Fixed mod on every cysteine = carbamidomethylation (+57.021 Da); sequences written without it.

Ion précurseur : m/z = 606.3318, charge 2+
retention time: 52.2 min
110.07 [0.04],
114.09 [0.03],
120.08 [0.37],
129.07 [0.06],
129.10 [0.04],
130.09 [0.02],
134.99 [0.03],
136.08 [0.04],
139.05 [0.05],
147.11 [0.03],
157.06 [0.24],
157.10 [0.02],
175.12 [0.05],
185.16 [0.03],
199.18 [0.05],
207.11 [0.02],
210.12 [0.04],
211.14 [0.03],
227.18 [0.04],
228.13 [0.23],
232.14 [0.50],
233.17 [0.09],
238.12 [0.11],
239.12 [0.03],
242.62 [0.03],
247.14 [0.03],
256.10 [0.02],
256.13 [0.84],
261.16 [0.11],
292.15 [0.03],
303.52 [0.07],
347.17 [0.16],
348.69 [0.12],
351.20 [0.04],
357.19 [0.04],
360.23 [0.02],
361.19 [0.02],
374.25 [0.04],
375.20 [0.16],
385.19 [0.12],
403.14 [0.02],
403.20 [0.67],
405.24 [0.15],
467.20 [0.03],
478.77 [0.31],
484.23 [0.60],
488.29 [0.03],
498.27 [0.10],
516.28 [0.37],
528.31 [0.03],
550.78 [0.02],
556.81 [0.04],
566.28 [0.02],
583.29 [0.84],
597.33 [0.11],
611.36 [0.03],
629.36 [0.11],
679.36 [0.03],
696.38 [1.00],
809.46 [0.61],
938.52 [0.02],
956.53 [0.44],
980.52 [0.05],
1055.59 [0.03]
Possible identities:
  (ac)-GGVFLLVHDGR	very likely
Modified residues: acetylation on the N-terminus
Formula: C55H86N16O15
Mass error: +2.6 ppm
Explained intensity: 94%
Protein match: Tail sheath protein (DFP98_1047, A0A3D9KGM3)
Position in protein: 353-363
Neutral mass: 1210.649 Da
Stretches of unproven order: none
Peak assignments: imm H 110.07, imm F 120.08, a2 129.07, int(GV-CO) 129.10, b2-H2O 139.05, b2 157.06, int(GV) 157.10, y1 175.12, int(LL-CO) 199.18, int(LL) 227.18, a3 228.13, y2 232.14, int(FL-CO) 233.17, b3-H2O 238.12, int(VF) 247.14, b3 256.13, int(FL) 261.16, y5++ 292.15, y3 347.17, y6++ 348.69, int(VFL) 360.23, int(FLL) 374.25, a4 375.20, b4-H2O 385.19, b4 403.20, y7++ 405.24, y4-NH3 467.20, y8++ 478.77, y4 484.23, a5 488.29, b5-H2O 498.27, b5 516.28, y9++ 528.31, y10++ 556.81, y5 583.29, p-H2O++ 597.33, b6-H2O 611.36, b6 629.36, y6-NH3 679.36, y6 696.38, y7 809.46, y8-H2O 938.52, y8 956.53, b9 980.52, y9 1055.59

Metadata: Sample: Cohnella sp. A xanthan-degrading Cohnella sp. isolate from spoiled food thickener was grown on LB, glucose mineral medium or xanthan mineral medium. Culture supernatant secretomes (three biological replicates per medium) were compared by label-free proteomics to find xanthan-induced enzymes, leading to the xanthanase CspXan9 and its novel CBM66 xanthan-binding module. Sample details: strain: 56 VKM B-36720; genome: JAZDQE000000000; material: culture supernatant (secretome); extract: in-gel tryptic digest. Protease for the digest: trypsin. The fragmentation method was HCD, and the measurements were made on Q Exactive HF.